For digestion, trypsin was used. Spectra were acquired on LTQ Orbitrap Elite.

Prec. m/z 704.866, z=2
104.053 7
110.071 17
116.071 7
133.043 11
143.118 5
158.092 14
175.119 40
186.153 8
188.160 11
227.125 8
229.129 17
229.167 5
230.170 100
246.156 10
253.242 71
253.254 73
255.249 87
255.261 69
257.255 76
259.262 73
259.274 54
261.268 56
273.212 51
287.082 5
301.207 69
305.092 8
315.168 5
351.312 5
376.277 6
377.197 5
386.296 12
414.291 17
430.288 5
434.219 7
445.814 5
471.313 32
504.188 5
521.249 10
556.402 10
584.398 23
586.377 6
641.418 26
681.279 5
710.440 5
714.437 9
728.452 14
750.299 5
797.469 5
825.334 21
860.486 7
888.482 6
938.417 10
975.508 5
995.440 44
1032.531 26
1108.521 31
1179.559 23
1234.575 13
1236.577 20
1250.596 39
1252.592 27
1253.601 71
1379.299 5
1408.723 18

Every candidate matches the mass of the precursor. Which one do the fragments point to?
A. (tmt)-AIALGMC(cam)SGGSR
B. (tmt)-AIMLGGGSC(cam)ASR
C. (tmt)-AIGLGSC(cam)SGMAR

Candidate C, (tmt)-AIGLGSC(cam)SGMAR. b and y ions matched to peaks: 5 for A, 5 for B and 19 for C.

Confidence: very strong
Annotation:
m/z 104.053: M immonium
m/z 133.043: C(cam) immonium
m/z 158.092: y1-NH3
m/z 175.119: y1
m/z 229.129: y2-NH3
m/z 230.170: whole tag
m/z 246.156: y2
m/z 273.212: a1
m/z 287.082: internal GSC(cam)-H2O
m/z 301.207: b1
m/z 305.092: internal GSC(cam)
m/z 315.168: internal GLGS
m/z 377.197: y3
m/z 386.296: a2
m/z 414.291: b2
m/z 434.219: y4
m/z 471.313: b3
m/z 521.249: y5
m/z 556.402: a4
m/z 584.398: b4
m/z 641.418: b5
m/z 681.279: y6
m/z 710.440: b6-H2O
m/z 728.452: b6
m/z 750.299: y7-H2O
m/z 825.334: y8
m/z 860.486: a7
m/z 888.482: b7
m/z 938.417: y9
m/z 975.508: b8
m/z 995.440: y10
m/z 1032.531: b9
m/z 1108.521: y11
m/z 1408.723: prec